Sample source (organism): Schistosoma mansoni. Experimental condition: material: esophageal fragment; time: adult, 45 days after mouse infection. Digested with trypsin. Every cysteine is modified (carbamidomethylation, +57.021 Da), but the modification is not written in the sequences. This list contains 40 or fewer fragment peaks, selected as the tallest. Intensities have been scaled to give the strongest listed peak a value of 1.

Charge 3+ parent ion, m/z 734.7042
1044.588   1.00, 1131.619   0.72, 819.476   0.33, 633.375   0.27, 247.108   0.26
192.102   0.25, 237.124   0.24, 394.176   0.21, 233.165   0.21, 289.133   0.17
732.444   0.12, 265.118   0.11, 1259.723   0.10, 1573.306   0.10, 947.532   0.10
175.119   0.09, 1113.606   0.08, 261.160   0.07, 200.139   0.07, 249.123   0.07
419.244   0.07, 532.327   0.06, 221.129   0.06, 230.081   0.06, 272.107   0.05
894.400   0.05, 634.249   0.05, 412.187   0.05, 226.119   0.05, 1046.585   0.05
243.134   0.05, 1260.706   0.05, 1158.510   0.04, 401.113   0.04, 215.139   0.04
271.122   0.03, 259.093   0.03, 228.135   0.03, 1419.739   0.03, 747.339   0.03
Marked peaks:
175.119 y1 +R
419.244 y3 +LM
532.327 y4 +L
633.375 y5 +T
732.444 y6 +V
819.476 y7 +S
947.532 y8 +Q
1044.588 y9 +P
1131.619 y10 +S
1259.723 y11 +K
1419.739 y12 +C
265.118 b2 +YT
412.187 b3 +F
1158.510 b9
289.133 y2-17
1113.606 y10-18
247.108 b2-18
394.176 b3-18
237.124 a2
215.139 int TL
221.129 int TF-28
226.119 int PQ
233.165 int FI-28
243.134 int IE
249.123 int TF
259.093 int EE
261.160 int FI
Best candidate: YTFIEECKSPQSVTLLMR (prob. 99%)
Modified residues: only the fixed ones; Molecular formula: C97H156N24O30S2; Monoisotopic mass: 2201.0861 Da; Precursor mass error: +2.1 ppm; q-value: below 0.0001; Source protein: Putative chaperonin containing t-complex protein 1, zeta subunit, tcpz (G4V5L4); Species: Schistosoma mansoni; Order not fixed by the main ion series: Y1-T2, I4-E6, L16-M17